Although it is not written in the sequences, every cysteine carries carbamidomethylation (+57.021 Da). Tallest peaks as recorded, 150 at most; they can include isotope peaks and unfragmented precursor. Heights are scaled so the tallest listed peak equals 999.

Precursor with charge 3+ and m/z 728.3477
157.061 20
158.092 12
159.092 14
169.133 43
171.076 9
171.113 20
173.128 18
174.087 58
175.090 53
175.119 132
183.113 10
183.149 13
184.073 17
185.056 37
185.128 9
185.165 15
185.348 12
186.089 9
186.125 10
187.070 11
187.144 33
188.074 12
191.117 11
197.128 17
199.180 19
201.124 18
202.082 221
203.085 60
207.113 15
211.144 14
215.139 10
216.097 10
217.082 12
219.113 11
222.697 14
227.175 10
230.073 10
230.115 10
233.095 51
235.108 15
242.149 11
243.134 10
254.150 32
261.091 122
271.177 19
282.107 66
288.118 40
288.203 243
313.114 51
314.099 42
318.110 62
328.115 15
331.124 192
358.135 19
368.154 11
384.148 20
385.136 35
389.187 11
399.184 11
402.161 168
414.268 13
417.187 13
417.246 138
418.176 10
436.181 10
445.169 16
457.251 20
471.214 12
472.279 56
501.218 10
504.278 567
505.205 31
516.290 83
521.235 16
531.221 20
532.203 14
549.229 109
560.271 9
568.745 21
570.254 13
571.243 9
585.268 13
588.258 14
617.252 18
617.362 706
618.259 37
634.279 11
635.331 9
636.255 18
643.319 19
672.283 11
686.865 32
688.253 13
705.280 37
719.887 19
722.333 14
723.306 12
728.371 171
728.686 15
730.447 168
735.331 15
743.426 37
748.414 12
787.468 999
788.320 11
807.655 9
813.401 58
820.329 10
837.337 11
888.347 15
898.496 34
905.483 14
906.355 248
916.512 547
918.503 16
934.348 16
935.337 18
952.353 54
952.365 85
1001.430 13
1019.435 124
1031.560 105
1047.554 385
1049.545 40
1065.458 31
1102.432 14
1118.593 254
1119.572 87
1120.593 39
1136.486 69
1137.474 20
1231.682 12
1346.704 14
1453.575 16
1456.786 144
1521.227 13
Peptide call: NSEAFSSNS(+27.99)IAMEGILSELR (confidence 85%)
Mods: formylation on S9 | Molecular formula: C91H147N25O35S | Intensity explained: 73% | Measured neutral mass: 2182.021 Da | Order taken from the database: N1-S2, S6-N8
Ions assigned: y7 (787.468) | y5 (617.362) | y4 (504.278) | y8 (916.512) | y9 (1047.554) | y10 (1118.593) | y2 (288.203) | b2 (202.082) | b3 (331.124) | y6 (730.447) | b4 (402.161) | y3 (417.246) | y1 (175.119) | internal ME (261.091) | b5 (549.229) | b9 (952.365) | b11 (1136.486) | internal MEG (318.110) | internal AM (203.085) | a2 (174.087) | internal AM-28 (175.090) | internal ME-28 (233.095) | b3-18 (313.114) | b3-17 (314.099) | internal SEA (288.118) | b2-17 (185.056) | b7-18 (705.280) | b4-17 (385.136) | y8-18 (898.496) | b10 (1065.458) | b5-18 (531.221) | internal GI (171.113) | b4-18 (384.148) | internal IL-28 (199.180) | y2-17 (271.177) | internal LS-28 (173.128) | internal LS (201.124) | b9-17 (935.337) | b2-18 (184.073) | b9-18 (934.348) | a5 (521.235) | internal FS-28 (207.113) | internal FS (235.108) | y12 (1346.704) | b5-17 (532.203) | internal SE (217.082) | y1-17 (158.092) | y11 (1231.682) | b8 (837.337) | internal AF-28 (191.117) | internal EG (187.070) | internal AF (219.113) | internal EL (243.134) | internal EL-28 (215.139) | internal LS-18 (183.113) | internal FSSN (436.181) | internal IL (227.175) | internal IA (185.128)

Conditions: Taxon: Arabidopsis thaliana. Recorded for this sample: strain: Col-0; material: root; treatment: biotin 150 µM, 1 h; extract: streptavidin pull-down of biotinylated proteins. Protein cleavage by trypsin. Acquisition instrument: Q Exactive HF. Fragment peaks have been charge-reduced to 1+ wherever their charge could be determined.